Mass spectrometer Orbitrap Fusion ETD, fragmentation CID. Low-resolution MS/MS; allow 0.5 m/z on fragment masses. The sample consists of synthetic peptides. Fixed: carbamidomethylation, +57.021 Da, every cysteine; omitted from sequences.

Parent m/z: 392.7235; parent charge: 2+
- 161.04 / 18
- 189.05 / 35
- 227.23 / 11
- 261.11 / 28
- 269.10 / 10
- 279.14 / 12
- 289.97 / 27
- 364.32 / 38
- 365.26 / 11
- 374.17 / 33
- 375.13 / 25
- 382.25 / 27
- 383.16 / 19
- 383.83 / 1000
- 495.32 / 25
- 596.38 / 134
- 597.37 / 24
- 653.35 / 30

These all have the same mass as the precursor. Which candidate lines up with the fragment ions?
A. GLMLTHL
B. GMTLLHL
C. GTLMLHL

Choice B (GMTLLHL). Matches (b and y ions) = 3 for A, 8 for B and 4 for C.

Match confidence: high, 99%
Marked peaks:
prec-H2O^2+: 383.83
y5: 596.38
b2: 189.05
b6: 653.35
y3: 382.25
y4: 495.32
y5 isotope: 597.37
a2: 161.04
y2: 269.10